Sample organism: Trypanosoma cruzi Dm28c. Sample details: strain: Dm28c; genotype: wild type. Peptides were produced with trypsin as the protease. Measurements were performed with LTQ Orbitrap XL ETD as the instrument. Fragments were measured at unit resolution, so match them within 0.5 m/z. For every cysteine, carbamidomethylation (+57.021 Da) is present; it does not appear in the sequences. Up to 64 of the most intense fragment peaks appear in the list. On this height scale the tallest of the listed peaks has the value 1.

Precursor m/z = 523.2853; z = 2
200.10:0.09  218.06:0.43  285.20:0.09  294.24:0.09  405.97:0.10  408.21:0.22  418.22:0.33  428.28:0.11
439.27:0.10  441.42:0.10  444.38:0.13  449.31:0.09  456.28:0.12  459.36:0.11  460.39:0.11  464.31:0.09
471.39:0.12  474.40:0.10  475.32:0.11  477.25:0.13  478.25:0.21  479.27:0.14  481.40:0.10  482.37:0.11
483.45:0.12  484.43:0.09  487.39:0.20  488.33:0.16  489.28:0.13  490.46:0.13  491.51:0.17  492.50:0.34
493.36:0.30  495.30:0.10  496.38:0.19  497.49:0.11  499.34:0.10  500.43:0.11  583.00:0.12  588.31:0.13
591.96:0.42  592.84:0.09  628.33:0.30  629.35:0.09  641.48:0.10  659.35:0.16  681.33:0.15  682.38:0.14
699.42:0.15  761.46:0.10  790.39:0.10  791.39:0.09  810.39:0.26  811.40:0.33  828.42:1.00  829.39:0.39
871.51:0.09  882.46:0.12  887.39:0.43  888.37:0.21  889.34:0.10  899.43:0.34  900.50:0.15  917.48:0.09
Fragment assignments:
- b7+, 828.42
- y2+, 218.06
- b7+ 13C, 829.39
- b8+, 899.43
- y4+, 418.22
- b7-NH3+, 811.40
- b5+, 628.33
- b7-H2O+, 810.39
- b6+, 699.42
- b6-H2O+, 681.33
- b8-NH3+, 882.46
- y8++, 459.36
- b4+, 499.34
- y7+, 761.46
- y2-H2O+, 200.10
- y8+, 917.48
- b2+, 285.20
- b5+ 13C, 629.35
Proposed peptide: QRLTEAEAK
P(correct): 99%
Calculated mass: 1044.5564 Da | Mass error: -0.3 ppm | Explained intensity: 40% | Bond coverage: 7 of 8 | Protein match: Flagellar attachment zone protein 1 conserved domain-containing protein (TCDM_05004, V5AZQ0) | Species: Trypanosoma cruzi | Stretches of unproven order: L3-T4